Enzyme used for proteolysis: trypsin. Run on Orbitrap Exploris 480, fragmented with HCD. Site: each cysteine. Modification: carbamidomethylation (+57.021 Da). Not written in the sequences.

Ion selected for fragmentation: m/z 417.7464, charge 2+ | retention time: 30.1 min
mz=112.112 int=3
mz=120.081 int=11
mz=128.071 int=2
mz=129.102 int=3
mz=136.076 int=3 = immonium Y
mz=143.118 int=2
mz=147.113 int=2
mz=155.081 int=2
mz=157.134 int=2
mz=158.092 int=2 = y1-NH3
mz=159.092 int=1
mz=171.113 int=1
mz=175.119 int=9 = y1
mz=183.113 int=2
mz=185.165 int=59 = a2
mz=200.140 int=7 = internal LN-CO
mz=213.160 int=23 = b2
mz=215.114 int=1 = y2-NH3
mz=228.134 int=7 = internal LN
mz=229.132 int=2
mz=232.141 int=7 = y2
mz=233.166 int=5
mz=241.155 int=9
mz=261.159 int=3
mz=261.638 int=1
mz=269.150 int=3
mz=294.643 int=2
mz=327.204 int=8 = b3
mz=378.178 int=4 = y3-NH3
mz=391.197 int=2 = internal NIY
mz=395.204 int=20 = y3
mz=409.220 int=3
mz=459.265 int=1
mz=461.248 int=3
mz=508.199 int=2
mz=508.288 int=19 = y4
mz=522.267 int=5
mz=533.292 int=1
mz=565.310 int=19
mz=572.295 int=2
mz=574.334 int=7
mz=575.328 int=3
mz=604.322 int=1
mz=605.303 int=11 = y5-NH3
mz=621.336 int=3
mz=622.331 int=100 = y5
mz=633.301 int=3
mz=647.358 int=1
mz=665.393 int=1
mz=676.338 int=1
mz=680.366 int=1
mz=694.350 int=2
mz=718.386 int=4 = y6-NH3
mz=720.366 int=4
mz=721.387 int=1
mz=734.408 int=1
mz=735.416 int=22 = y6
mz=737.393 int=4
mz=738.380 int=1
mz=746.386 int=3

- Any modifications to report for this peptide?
  No, there is none to report.

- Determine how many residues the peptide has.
  The peptide has 7 residues.

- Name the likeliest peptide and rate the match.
  VLNIYGR, confident, 99%

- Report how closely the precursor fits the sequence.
  The calculated m/z equals 417.7452; accordingly, the error equals +2.8 ppm.

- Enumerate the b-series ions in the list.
  b2 and b3.